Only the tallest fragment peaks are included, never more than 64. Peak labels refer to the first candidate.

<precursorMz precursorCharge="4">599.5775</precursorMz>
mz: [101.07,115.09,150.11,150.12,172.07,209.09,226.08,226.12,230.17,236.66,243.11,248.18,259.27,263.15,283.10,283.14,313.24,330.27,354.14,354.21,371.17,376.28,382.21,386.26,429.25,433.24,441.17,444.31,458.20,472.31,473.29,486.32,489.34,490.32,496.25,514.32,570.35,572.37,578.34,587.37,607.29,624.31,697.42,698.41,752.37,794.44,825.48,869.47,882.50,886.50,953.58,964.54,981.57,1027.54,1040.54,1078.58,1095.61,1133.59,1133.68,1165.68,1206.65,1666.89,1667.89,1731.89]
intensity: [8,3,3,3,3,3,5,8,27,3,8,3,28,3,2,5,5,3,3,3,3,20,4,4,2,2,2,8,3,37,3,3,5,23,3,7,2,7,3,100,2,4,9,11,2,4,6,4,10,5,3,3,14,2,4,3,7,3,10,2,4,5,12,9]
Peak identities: 376.28 -> y1 | 490.32 -> y2 | 587.37 -> y3 | 886.50 -> y6 | 472.31 -> b2 | 236.66 -> b2²⁺ | 697.42 -> b4 | 825.48 -> b5 | 882.50 -> b6 | 981.57 -> b7 | 1095.61 -> b8 | 473.29 -> y2-NH3 | 570.35 -> y3-NH3 | 698.41 -> y4-NH3 | 869.47 -> y6-NH3 | 1027.54 -> y8-NH3 | 433.24 -> b6-NH3²⁺ | 964.54 -> b7-NH3 | 1078.58 -> b8-NH3 | 1206.65 -> b9-NH3 | 444.31 -> a2 | 572.37 -> a3 | 953.58 -> a7 | 172.07 -> internal-GN | 226.12 -> internal-QP | 243.11 -> internal-NQ | 283.14 -> internal-PQG | 371.17 -> internal-NQQ | 382.21 -> internal-PQGV | 458.20 -> internal-NQQS | 486.32 -> internal-K(+229.16)Q | 496.25 -> internal-PQGVN | 624.31 -> internal-PQGVNQ | 101.07 -> Q immonium | 230.17 -> whole tag
What it could be:
* NK(+229.16)QPQGVNQQSAGNQPNK(+229.16): 0.99
Calculated monoisotopic mass: 2394.2770 Da | Explained intensity: 72% | Bond coverage: 10 of 17 | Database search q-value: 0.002 | Protein match: Translation initiation factor IF-2 (infB, P17889) | Neutral mass: 2394.281 Da | Order not shown by the fragments: N1-K2, Q3-P4, Q9-A12, G13-Q15

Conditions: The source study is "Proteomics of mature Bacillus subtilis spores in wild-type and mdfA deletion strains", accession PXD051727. Sample: Bacillus subtilis PY79. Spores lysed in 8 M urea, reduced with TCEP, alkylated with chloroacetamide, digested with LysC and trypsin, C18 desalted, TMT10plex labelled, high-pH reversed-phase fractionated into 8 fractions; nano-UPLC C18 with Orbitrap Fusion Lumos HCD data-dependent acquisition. The sample: strain: PY79; material: mature spores; extract: high pH reversed-phase peptide fraction; fraction: 4. Digestion of the proteins employed trypsin.